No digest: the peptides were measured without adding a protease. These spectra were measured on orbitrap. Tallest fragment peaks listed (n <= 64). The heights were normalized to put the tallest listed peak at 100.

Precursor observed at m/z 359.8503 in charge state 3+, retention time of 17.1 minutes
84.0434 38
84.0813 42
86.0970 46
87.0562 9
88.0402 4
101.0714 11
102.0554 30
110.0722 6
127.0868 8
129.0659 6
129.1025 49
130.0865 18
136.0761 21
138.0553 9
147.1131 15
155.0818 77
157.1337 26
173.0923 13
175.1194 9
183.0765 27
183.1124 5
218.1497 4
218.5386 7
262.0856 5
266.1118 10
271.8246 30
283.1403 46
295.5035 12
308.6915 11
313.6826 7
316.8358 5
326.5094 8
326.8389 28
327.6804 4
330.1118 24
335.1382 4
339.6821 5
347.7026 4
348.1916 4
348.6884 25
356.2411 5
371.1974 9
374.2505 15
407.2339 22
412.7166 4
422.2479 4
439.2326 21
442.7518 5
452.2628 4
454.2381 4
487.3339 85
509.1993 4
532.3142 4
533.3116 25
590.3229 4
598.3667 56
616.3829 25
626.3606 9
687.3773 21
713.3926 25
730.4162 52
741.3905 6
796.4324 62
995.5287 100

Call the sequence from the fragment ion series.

The 3+ precursor ion, m/z 359.8503, has neutral mass 1076.529 Da.

In the y series, reading runs from the C-terminus and begins at water plus a proton (19.018):
y1 147.1131: +128.0953 = K
y2 218.1497: +71.0366 = A
y3 374.2505: +156.1008 = R
y4 487.3339: +113.0834 = L/I
y5 616.3829: +129.0490 = E
y6 730.4162: +114.0333 = N
Delta mass, final y ion to intact peptide (MH+): 347.12 = an open gap

From these steps alone: [gap 347.12]NELRAK. Leu and Ile weigh the same, so both are written L.

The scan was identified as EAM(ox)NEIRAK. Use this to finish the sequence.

EAM(ox) accounts for the 347.12 gap (calc. 347.115).
Whole peptide: calculated 1076.528 Da, measured 1076.529.

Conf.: near certain, 99%
Peak assignments: immonium E-H2O = 84.04; immonium K-NH3 = 84.08; immonium L/I = 86.10; immonium N = 87.06; a1 = 102.06; y1-H2O = 129.10; y1-NH3 = 130.09; y1 = 147.11; a2 = 173.09; b2-H2O = 183.08; y2 = 218.15; y5(2+) = 308.69; y8(3+) = 316.84; b3-H2O = 330.11; y3-H2O = 356.24; y3 = 374.25; y7-CH4SO(2+) = 407.23; y7(2+) = 439.23; y4 = 487.33; y5-H2O = 598.37; y5 = 616.38; y6-NH3 = 713.39; y6 = 730.42